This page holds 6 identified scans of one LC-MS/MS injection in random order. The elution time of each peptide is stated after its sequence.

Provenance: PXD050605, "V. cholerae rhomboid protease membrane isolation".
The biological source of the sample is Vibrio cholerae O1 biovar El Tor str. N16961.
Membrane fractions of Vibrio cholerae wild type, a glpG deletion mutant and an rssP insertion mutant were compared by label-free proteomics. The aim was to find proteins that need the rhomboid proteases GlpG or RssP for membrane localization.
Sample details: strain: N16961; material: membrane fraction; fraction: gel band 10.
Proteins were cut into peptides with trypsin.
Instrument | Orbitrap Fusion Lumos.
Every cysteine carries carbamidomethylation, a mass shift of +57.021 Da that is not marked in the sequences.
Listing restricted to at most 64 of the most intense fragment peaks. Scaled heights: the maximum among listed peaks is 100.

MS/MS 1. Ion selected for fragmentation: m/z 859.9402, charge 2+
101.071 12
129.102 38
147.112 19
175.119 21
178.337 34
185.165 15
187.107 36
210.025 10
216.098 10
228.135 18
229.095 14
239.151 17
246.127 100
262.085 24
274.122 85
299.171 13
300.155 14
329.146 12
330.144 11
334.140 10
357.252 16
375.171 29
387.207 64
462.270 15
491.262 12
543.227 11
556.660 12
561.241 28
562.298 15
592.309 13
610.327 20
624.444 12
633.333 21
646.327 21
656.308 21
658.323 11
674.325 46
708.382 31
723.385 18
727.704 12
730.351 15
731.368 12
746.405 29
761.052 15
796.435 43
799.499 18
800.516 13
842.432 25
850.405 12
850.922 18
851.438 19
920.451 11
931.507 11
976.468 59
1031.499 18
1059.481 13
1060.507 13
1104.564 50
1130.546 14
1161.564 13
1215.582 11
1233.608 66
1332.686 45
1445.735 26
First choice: CILVEKDDIAAGTTGR (prob. 99%)
Peak labels: {"a2": 246.127, "b2": 274.122, "y12": 1233.608, "b3": 387.207, "y10": 976.468, "y11": 1104.564, "y13": 1332.686, "y8": 746.405, "y14": 1445.735, "y7": 633.333, "y1": 175.119, "prec-17^2": 851.438, "prec-18^2": 850.922, "y14^2": 723.385, "y6": 562.298, "int. DIA": 300.155, "y5": 491.262, "y12-18": 1215.582, "y13-17^2": 658.323}
Elution time: 17.6 minutes

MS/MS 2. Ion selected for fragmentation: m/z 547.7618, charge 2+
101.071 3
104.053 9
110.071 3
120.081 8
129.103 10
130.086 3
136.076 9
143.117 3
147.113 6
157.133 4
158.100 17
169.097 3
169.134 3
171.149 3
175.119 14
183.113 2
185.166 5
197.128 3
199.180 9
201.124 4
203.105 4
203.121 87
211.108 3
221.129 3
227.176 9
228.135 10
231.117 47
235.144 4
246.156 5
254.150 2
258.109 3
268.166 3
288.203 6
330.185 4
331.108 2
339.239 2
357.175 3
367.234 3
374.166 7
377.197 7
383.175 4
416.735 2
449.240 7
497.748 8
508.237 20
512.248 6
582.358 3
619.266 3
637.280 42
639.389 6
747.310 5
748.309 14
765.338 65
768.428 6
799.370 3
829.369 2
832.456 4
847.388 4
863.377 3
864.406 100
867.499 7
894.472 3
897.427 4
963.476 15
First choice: MVVQEMMAR (prob. 99%)
Peak labels: {"y7": 864.406, "a2": 203.121, "y6": 765.338, "b2": 231.117, "y5": 637.280, "y4": 508.237, "y8": 963.476, "y6-17": 748.309, "y1": 175.119, "int. VQ": 228.135, "imm M": 104.053, "y6-18^2": 374.166, "y3": 377.197, "y2": 246.156, "y6^2": 383.175, "b3": 330.185, "y7-17": 847.388, "int. VQE": 357.175, "imm Q": 101.071, "int. QE": 258.109, "y5-18": 619.266}
Elution time: 19.2 minutes

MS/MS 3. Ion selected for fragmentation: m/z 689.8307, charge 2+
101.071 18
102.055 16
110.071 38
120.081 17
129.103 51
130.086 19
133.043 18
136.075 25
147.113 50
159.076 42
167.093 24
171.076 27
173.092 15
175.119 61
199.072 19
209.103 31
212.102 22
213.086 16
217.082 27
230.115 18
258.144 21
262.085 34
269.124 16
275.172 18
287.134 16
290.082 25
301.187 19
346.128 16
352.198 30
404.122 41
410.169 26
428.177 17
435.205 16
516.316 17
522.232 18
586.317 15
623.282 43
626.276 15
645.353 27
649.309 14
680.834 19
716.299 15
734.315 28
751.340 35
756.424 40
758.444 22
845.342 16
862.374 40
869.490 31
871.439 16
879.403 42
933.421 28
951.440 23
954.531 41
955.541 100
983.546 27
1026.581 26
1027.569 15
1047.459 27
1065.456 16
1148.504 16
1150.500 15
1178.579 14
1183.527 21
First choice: TDEM(+15.99)QLEQIQK (prob. 99%)
Peak labels: {"y1-18": 129.103, "y1": 147.113, "b6": 734.315, "b2": 217.082, "y5": 645.353, "y6": 758.444, "y2-17": 258.144, "b2-18": 199.072, "y1-17": 130.086, "prec-18^2": 680.834, "imm Q": 101.071, "y2": 275.172, "y4": 516.316, "b3": 346.128, "imm E": 102.055, "b7-18": 845.342, "b6-18": 716.299}
Elution time: 15.3 minutes

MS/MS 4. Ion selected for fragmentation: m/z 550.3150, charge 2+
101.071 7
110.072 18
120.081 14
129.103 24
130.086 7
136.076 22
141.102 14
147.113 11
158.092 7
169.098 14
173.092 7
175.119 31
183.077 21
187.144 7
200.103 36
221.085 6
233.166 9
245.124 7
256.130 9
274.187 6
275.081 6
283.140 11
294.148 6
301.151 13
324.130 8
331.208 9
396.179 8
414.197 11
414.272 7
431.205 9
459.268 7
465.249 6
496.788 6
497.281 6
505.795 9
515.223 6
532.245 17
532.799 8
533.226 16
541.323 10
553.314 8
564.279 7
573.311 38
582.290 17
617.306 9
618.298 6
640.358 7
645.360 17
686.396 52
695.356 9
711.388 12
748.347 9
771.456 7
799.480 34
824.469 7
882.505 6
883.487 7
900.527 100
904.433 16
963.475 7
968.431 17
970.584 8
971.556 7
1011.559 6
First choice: AQTLLNQGVR (prob. 99%)
Peak labels: {"y8": 900.527, "y6": 686.396, "y5": 573.311, "b2": 200.103, "y7": 799.480, "y1": 175.119, "b2-17": 183.077, "b3": 301.151, "b3-18": 283.140, "y9-18^2": 505.795, "y3": 331.208, "y4": 459.268, "imm Q": 101.071, "y1-17": 158.092, "y9-17": 1011.559, "y2": 274.187}
Elution time: 15.8 minutes

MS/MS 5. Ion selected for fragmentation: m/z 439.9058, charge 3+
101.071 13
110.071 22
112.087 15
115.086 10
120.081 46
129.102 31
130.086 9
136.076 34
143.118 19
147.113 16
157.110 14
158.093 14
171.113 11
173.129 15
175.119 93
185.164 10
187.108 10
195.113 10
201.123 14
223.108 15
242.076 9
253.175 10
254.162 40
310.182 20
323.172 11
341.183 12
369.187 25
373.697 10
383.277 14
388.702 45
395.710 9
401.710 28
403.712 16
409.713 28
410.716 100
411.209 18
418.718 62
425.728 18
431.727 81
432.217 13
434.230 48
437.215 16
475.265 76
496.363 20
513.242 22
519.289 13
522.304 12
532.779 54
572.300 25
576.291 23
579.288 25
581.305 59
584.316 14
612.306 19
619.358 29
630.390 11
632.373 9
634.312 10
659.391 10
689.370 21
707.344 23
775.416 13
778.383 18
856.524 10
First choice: RPDGSVIRFDR (prob. 99%)
Peak labels: {"y1": 175.119, "y8^2": 475.265, "y10^2": 581.305, "y9^2": 532.779, "prec-17^3": 434.230, "imm F": 120.081, "b2": 254.162, "b3": 369.187, "b10^2": 572.300, "y4-17": 576.291, "b5": 513.242, "y5-17": 689.370, "b6": 612.306, "y3": 437.215, "imm R-17": 112.087, "a6": 584.316, "y1-18": 157.110, "y1-17": 158.093}
Elution time: 16.1 minutes

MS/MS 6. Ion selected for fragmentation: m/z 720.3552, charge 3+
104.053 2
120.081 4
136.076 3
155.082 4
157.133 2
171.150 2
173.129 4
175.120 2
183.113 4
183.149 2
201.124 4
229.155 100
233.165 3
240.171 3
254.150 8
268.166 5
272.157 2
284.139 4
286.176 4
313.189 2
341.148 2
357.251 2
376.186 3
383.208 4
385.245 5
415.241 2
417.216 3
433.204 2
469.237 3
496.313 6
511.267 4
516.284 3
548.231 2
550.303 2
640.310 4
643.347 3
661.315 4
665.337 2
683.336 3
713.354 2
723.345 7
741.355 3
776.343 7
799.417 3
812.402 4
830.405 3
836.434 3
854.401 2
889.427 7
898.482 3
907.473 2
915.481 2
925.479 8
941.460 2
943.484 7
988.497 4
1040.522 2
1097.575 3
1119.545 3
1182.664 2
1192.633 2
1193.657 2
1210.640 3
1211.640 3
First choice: VVNVGDEVEVMVLDIDEER (prob. 99%)
Peak labels: {"y7": 889.427, "y6": 776.343, "y8": 988.497, "y5": 661.315, "y9": 1119.545, "y1": 175.120, "imm M": 104.053, "b9": 941.460, "y3": 433.204, "b10": 1040.522, "b7": 713.354, "y4": 548.231, "a2": 171.150, "b3": 313.189}
Elution time: 24.7 minutes